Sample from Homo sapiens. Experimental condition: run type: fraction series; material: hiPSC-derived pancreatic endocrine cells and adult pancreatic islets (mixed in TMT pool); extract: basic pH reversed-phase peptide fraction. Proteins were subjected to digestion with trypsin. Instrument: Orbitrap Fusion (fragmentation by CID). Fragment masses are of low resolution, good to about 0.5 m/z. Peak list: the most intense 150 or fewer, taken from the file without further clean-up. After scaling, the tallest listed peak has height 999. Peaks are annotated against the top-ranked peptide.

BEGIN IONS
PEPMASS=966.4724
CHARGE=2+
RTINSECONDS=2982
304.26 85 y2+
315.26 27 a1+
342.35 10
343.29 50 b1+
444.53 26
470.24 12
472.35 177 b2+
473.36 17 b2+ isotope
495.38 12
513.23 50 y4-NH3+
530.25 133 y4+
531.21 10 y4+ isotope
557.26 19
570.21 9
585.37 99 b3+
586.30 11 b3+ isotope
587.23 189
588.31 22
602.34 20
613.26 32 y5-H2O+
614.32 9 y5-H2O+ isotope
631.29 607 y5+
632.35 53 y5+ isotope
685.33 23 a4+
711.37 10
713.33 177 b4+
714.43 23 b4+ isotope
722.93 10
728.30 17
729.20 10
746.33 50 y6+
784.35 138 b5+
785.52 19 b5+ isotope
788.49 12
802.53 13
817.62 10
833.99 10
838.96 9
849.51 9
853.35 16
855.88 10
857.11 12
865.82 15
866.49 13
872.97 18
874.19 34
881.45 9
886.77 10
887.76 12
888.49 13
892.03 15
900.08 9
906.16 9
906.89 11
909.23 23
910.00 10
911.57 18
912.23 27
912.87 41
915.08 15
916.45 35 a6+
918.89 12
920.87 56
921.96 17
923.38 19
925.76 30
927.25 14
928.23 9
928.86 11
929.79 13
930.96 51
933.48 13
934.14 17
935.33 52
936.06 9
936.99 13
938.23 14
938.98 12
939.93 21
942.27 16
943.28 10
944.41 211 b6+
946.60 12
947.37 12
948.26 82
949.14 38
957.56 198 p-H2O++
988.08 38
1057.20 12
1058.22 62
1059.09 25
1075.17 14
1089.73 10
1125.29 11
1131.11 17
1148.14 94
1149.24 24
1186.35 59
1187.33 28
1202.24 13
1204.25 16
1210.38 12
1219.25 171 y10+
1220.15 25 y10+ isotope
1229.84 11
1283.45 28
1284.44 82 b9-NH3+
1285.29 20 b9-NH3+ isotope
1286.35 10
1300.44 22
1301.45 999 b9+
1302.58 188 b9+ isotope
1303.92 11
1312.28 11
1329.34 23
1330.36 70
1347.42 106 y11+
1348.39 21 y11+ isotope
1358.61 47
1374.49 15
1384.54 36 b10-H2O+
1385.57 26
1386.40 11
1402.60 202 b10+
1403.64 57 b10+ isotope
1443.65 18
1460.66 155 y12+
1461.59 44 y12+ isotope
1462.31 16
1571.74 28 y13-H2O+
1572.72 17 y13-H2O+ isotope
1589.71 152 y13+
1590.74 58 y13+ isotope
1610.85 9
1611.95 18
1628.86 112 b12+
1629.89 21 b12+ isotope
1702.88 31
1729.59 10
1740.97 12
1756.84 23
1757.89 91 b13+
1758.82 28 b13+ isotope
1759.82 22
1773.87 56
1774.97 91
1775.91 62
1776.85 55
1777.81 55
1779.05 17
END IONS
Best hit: [+229.1629]-IELQAC[+57.0215]NQDTPEER (firm)
Mods: a TMT 6/10/11-plex tag on the N-terminus and carbamidomethylation on C6
Theoretical neutral mass: 1930.9257 Da
Precursor mass error: +2.3 ppm
Share of listed intensity explained: 66%
Species: Homo sapiens
Measured neutral mass: 1930.930 Da
Order not fixed by the main ion series: N7-Q8, P11-E12